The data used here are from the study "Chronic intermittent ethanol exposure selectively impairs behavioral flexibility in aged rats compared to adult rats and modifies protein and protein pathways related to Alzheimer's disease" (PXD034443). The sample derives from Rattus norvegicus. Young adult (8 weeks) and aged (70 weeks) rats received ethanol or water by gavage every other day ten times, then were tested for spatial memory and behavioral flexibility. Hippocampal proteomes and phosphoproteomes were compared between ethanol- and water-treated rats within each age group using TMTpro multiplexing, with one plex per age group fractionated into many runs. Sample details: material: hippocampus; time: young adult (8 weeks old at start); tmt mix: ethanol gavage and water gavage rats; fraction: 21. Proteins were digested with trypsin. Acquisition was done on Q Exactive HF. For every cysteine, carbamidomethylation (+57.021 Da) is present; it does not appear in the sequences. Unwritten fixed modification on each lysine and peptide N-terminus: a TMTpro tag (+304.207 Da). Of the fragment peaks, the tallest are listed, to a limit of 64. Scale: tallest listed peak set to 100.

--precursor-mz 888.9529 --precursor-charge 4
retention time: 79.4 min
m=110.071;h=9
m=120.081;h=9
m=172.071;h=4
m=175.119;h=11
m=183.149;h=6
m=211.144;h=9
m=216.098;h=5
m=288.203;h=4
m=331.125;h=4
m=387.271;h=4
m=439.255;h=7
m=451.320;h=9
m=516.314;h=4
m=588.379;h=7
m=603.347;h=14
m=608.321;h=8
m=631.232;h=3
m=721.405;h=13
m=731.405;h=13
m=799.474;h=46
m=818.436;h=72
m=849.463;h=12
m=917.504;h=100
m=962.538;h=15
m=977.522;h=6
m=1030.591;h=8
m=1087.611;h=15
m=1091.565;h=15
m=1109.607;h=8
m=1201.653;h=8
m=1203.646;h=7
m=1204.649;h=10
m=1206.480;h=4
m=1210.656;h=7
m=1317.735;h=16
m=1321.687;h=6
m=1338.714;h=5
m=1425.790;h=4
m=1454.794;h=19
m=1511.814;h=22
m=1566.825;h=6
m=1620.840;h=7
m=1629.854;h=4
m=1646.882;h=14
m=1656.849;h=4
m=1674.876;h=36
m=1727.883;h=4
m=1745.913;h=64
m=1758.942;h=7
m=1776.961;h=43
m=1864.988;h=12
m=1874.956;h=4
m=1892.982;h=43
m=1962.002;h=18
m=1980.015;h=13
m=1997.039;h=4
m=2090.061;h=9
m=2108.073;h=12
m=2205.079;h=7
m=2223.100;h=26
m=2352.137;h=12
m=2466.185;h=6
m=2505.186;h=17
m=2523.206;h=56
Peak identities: 917.504 y8 | 818.436 y7 | 1745.913 b13 | 2523.206 b20 | 1892.982 b14 | 1674.876 b12 | 2223.100 b17 | 1511.814 b11 | 1454.794 b10 | 1962.002 b15-H2O | 2505.186 b20-H2O | 1317.735 b9 | 1087.611 y10 | 1091.565 b7 | 1646.882 a12 | 603.347 y5 | 1980.015 b15 | 731.405 y6 | 721.405 b4 | 2352.137 b18 | 849.463 b5 | 2108.073 b16 | 1864.988 a14 | 175.119 y1 | 1204.649 b8 | 2090.061 b16-H2O | 120.081 immonium F | 110.071 immonium H | 1201.653 y11 | 608.321 b3 | 1030.591 y9 | 2205.079 b17-H2O | 2466.185 b19 | 977.522 b6 | 216.098 int SQ | 387.271 y3 | 288.203 y2 | 331.125 int SQD | 1874.956 b14-H2O | 172.071 int NG | 516.314 y4
Best match: SESLQQNLLHGYAFSQDENGIVSQSEVIR
Estimated confidence: 99%
Molecular formula: C147[13C]7H243N41[15N]2O53
Theoretical neutral mass: 3551.7817 Da
Mass error: +0.2 ppm
Matched intensity: 77%
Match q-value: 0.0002
Protein match: Phospholipid-transporting ATPase (Atp8a1, A6JDA0)
Organism: Rattus norvegicus
Observed mass: 3551.782 Da
Order taken from the database: S1-S3